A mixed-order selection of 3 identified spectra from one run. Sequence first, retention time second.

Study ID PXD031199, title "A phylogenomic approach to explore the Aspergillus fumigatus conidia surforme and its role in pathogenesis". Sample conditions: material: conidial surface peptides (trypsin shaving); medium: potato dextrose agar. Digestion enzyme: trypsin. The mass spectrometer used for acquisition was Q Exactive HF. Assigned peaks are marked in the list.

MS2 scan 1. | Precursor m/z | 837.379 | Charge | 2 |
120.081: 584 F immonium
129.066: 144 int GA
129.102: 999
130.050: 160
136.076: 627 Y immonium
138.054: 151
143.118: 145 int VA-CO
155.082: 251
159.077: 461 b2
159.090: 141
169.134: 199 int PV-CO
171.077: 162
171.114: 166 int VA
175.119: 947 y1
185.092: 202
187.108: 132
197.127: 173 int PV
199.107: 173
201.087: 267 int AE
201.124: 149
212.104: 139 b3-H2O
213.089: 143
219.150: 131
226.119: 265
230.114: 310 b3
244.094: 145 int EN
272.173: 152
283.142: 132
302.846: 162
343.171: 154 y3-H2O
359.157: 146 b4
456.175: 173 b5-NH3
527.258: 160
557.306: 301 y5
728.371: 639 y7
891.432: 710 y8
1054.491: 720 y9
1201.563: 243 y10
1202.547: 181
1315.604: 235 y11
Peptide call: TGAENFYYGNPVADR
Confidence: firm
Competing matches: none in contention
RT: 46.8 min

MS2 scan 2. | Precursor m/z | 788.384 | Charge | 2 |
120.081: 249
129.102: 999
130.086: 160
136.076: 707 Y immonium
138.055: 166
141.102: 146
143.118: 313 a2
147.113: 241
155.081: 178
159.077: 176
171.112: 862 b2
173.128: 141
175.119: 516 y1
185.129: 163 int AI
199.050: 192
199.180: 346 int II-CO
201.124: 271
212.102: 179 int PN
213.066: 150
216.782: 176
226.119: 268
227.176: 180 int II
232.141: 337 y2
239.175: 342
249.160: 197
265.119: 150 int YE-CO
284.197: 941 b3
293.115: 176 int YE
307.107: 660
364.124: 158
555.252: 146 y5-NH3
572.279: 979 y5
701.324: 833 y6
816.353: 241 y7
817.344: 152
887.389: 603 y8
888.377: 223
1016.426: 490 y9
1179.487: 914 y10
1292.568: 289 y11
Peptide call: VAIIYEADEPNEGR
Confidence: firm
Competing matches: none in contention
RT: 45.0 min

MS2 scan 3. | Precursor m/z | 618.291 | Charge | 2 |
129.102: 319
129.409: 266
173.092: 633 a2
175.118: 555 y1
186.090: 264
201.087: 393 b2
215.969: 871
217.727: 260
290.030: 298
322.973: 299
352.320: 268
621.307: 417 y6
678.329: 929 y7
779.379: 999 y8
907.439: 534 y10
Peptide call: AEQGATGGFGNAR
Confidence: firm
Competing matches: none in contention
RT: 25.1 min